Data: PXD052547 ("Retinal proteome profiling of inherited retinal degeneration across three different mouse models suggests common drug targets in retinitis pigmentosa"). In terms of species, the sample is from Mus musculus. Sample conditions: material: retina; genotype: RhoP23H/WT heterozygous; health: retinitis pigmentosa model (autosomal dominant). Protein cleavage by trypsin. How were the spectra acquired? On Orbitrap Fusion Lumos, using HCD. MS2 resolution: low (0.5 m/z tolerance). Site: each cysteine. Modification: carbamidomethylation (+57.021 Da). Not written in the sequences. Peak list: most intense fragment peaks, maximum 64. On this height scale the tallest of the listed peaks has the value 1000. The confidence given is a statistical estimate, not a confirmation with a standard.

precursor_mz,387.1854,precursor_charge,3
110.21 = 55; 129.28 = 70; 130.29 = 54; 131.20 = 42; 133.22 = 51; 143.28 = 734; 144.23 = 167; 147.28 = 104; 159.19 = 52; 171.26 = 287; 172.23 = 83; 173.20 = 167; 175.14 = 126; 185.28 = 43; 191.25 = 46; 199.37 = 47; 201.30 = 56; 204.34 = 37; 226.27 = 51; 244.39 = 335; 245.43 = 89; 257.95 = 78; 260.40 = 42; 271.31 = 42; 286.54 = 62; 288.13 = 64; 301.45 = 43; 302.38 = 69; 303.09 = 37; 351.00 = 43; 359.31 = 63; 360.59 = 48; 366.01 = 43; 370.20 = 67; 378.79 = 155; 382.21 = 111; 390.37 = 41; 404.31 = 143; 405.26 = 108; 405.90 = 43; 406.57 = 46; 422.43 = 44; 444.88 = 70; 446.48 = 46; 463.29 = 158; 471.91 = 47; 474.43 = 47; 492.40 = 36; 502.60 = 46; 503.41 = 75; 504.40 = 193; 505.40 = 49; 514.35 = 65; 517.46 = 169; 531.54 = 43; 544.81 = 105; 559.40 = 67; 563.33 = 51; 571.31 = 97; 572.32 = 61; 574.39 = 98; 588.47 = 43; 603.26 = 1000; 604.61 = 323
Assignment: AASEEASGQGPR
Est. probability: 55%
Alternative assignments: nothing close
Ion assignments: 175.14 [y1]; 514.35 [y5]; 544.81 [y11++]; 143.28 [b2]; 359.31 [b4]